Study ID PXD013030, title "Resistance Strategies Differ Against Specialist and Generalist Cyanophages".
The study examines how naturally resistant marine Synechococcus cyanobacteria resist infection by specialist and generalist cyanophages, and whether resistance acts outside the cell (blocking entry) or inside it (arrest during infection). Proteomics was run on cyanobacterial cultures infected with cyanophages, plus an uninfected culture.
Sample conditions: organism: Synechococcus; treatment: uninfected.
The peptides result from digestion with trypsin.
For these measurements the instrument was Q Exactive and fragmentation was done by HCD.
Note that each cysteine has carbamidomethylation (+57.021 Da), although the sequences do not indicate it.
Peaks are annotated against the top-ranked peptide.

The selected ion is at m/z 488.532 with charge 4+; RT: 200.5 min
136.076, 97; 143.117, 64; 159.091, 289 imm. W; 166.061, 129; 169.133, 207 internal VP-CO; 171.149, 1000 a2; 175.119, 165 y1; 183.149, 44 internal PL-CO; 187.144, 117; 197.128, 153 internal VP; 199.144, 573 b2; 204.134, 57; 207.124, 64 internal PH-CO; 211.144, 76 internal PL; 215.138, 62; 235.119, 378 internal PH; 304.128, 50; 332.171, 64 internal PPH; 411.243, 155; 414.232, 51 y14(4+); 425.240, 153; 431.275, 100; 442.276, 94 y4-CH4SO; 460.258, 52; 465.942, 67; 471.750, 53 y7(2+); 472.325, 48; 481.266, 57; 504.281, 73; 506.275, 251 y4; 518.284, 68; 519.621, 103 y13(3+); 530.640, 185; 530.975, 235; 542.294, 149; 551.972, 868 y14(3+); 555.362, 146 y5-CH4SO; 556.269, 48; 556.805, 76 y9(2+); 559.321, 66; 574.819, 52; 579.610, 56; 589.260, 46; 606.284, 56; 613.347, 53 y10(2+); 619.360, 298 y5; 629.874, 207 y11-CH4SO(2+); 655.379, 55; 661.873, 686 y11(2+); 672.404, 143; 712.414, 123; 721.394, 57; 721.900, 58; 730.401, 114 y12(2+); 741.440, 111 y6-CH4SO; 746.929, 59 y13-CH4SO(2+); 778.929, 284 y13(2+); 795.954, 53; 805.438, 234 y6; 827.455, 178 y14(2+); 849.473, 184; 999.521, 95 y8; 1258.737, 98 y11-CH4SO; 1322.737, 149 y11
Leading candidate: VVVPPHPLIGHWLAM[+15.9949]LR (99%)
Calculated mass: 1950.1026 Da | Intensity explained: 71%